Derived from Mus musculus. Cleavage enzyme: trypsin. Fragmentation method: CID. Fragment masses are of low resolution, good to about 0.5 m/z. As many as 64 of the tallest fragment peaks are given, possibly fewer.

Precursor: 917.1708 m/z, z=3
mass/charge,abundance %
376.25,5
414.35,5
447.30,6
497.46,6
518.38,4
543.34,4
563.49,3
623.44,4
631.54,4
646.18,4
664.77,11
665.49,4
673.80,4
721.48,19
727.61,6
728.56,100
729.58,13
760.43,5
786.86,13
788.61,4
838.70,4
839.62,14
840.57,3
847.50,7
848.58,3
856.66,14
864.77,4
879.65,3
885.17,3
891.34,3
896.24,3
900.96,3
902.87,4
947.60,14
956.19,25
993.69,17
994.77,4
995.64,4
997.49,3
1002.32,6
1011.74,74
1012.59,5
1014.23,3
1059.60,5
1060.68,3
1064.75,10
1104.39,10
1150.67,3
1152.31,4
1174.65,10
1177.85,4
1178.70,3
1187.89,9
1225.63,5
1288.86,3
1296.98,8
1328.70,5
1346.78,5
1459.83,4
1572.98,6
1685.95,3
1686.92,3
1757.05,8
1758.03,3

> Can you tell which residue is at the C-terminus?
Lysine, i.e. K.

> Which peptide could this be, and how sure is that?
[TMT6plex]-ALEGC[Carbamidomethyl]SPDDATILLAHQPLAAK[TMT6plex] (confidence 99%)

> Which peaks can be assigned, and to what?
376.25: y1 | 414.35: b2 | 447.30: y2 | 497.46: y7++ | 518.38: y3 | 543.34: b3 | 631.54: y4 | 646.18: y10++ | 721.48: b12-H2O++ | 728.56: y5 | 729.58: y5 M+1 | 760.43: b5 | 786.86: b13++ | 788.61: y13++ | 838.70: y6-H2O | 839.62: y6-NH3 | 840.57: y6-NH3 M+1 | 847.50: b6 | 848.58: b6 M+1 | 856.66: y6 | 947.60: b16++ | 993.69: y7 | 994.77: y7 M+1 | 995.64: y17++ | 1011.74: b17++ | 1059.60: b8 | 1060.68: b8 M+1 | 1064.75: y8 | 1104.39: y19++ | 1152.31: b20++ | 1174.65: b9 | 1177.85: y9 | 1187.89: b21++ | 1328.70: b11-H2O | 1346.78: b11 | 1459.83: b12 | 1572.98: b13 | 1685.95: b14 | 1686.92: b14 M+1 | 1757.05: b15 | 1758.03: b15 M+1

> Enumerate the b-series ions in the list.
b2, b3, b5, b6, b8, b9, b11, b12, b13, b14, b15, b16, b17, b20 and b21.

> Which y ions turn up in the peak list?
y1, y2, y3, y4, y5, y6, y7, y8, y9, y10, y13, y17 and y19.

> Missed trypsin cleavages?
None present.

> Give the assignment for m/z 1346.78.
The ion observed at m/z 1346.78 is b11. It represents the first 11 residues (ALEGCSPDDAT), charge 1+.